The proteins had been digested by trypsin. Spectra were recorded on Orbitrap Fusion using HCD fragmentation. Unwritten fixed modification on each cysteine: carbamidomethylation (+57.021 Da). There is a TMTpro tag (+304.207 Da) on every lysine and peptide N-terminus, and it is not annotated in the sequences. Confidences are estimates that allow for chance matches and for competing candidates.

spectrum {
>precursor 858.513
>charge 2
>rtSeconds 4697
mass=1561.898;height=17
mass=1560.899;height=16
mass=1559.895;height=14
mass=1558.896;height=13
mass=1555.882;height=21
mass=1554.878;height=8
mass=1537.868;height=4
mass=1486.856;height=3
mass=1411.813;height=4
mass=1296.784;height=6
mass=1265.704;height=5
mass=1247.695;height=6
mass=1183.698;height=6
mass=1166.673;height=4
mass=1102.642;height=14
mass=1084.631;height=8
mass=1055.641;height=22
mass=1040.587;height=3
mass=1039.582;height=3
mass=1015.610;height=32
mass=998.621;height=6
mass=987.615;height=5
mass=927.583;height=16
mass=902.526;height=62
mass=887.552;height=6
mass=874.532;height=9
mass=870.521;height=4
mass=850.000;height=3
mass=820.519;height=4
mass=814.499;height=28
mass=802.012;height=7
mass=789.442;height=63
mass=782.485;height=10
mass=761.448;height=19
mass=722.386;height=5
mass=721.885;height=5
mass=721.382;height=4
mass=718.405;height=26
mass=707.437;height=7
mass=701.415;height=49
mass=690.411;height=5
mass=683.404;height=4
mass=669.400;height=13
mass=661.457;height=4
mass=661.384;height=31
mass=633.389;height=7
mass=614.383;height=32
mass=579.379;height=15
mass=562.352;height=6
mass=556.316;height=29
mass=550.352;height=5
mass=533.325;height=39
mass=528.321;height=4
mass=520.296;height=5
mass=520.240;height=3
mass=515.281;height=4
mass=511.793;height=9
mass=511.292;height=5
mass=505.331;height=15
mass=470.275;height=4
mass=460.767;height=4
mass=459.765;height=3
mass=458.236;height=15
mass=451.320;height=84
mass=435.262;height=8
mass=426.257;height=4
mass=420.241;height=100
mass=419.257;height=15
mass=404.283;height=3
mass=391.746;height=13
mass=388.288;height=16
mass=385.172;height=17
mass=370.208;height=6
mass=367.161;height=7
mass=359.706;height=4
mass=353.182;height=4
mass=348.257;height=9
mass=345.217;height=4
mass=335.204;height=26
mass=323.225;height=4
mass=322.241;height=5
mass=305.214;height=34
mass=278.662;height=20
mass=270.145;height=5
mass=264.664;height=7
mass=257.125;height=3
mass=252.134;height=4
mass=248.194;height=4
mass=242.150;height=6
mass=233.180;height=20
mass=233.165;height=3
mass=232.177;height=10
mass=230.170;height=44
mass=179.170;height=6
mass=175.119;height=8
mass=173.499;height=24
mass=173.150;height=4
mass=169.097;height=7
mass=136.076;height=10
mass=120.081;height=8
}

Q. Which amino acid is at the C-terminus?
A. Lysine [K].

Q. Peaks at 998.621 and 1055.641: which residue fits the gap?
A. Between the peaks lies a gap of 57.020, matching glycine (G), for which the residue mass is 57.021.

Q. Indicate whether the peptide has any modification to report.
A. No, none.

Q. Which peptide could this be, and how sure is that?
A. DIQGALLSYK
Chance of being right: 99%

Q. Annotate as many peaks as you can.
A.
  451.320 y1+
  614.383 y2+
  701.415 y3+
  814.499 y4+
  927.583 y5+
  998.621 y6+
  1055.641 y7+
  528.321 y7++
  1183.698 y8+
  1296.784 y9+
  420.241 b1+
  533.325 b2+
  661.384 b3+
  718.405 b4+
  789.442 b5+
  902.526 b6+
  1015.610 b7+
  1102.642 b8+
  1265.704 b9+
  683.404 y3-H2O+
  1166.673 y8-NH3+
  1084.631 b8-H2O+
  1247.695 b9-H2O+
  505.331 a2+
  633.389 a3+
  690.411 a4+
  761.448 a5+
  874.532 a6+
  987.615 a7+
  850.000 p-NH3++
  242.150 IQ internal
  257.125 QGA internal
  370.208 IQGA internal
  136.076 Y immonium
  305.214 intact tag

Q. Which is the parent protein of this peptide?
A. Exocyst complex component 8 (Exoc8, O54924), residues 541 to 550.

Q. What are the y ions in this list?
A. y1, y2, y3, y4, y5, y6, y7, y8 and y9.